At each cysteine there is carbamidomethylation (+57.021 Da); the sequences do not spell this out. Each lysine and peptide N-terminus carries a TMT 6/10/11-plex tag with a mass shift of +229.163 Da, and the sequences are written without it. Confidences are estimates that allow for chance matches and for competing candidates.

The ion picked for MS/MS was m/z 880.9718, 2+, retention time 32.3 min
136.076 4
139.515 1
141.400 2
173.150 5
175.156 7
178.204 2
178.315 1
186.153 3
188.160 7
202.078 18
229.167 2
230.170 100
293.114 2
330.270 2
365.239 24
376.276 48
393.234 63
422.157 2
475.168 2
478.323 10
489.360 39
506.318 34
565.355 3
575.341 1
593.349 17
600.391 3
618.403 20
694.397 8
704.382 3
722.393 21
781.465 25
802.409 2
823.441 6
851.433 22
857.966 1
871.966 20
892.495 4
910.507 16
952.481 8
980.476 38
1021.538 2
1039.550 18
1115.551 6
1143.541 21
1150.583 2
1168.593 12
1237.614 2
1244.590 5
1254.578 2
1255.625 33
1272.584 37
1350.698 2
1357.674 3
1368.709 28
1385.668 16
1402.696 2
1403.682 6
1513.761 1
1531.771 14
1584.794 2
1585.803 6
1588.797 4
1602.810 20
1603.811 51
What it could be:
1. YLSEEEYELK [0.99]
Elemental formula: C75[13C]8H127N13[15N]2O26
Calculated monoisotopic mass: 1759.9286 Da
Explained intensity: 82%
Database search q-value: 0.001
Precursor neutral mass: 1759.929 Da
Residues whose order the peaks leave open: none
Annotation: y1 at 376.28, y2 at 489.36, y3 at 618.40, y4 at 781.47, y5 at 910.51, y6 at 1039.55, y7 at 1168.59, y8 at 1255.63, y9 at 1368.71, b1 at 393.23, b2 at 506.32, b3 at 593.35, b4 at 722.39, b5 at 851.43, b6 at 980.48, b7 at 1143.54, b8 at 1272.58, b9 at 1385.67, y3-H2O at 600.39, y5-H2O at 892.50, y6-H2O at 1021.54, y7-H2O at 1150.58, y8-H2O at 1237.61, y9-H2O at 1350.70, b3-H2O at 575.34, b4-H2O at 704.38, b8-H2O at 1254.58, a1 at 365.24, a2 at 478.32, a3 at 565.36, a4 at 694.40, a5 at 823.44, a6 at 952.48, a7 at 1115.55, a8 at 1244.59, a9 at 1357.67, precursor-H2O^2 at 871.97, internal-EY at 293.11, internal-EEY at 422.16, internal-SEEE at 475.17, imm(Y) at 136.08, whole tag at 230.17

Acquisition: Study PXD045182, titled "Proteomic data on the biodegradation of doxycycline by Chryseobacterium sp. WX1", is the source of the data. Source species: Chryseobacterium sp. P567. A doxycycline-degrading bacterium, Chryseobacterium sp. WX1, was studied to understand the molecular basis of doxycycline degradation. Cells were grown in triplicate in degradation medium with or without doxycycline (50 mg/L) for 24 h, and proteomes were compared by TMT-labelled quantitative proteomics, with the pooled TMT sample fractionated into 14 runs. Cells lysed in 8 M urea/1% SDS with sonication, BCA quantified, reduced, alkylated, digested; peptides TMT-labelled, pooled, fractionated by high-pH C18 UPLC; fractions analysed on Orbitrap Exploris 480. The sample: strain: WX1; material: cells; time: 24 h; medium: doxycycline degradation medium. Peptides were produced with trypsin as the protease. Fragmentation was carried out by HCD, with Orbitrap Exploris 480 as the instrument.